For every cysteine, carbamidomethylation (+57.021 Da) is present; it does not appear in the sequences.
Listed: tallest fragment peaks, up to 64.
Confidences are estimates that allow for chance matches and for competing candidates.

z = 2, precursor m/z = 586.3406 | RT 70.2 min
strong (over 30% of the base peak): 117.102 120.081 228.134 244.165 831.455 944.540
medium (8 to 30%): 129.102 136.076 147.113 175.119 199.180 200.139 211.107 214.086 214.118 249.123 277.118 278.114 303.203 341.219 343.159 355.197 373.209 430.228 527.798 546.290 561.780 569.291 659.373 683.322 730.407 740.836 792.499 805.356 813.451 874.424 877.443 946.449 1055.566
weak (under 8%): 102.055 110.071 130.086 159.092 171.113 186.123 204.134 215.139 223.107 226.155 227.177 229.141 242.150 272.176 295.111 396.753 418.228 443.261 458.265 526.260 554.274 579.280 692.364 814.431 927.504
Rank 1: VQLTALQDGVK
Estimated probability: 98%
Explained intensity: 42%; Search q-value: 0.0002; Stretches of unproven order: V1-Q2, G9-V10
Assigned peaks: 129.10 [y1-H2O+], 130.09 [y1-NH3+], 147.11 [y1+], 200.14 [a2+], 211.11 [b2-NH3+], 228.13 [b2+], 303.20 [y3+], 341.22 [b3+], 418.23 [y4+], 527.80 [y10-H2O++], 546.29 [y5+], 659.37 [y6+], 730.41 [y7+], 813.45 [y8-H2O+], 814.43 [y8-NH3+], 831.46 [y8+], 927.50 [y9-NH3+], 944.54 [y9+], 1055.57 [y10-NH3+]

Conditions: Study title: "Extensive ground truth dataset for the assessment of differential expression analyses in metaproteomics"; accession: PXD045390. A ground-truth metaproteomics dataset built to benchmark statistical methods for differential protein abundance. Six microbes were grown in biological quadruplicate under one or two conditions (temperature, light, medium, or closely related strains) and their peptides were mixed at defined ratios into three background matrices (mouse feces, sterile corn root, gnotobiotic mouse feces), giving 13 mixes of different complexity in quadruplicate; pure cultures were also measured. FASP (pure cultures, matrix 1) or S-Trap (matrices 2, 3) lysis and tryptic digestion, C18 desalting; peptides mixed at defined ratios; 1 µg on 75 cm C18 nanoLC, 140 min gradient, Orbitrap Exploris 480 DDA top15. Digestion was done with trypsin. MS instrument: Orbitrap Exploris 480 | fragmentation: HCD.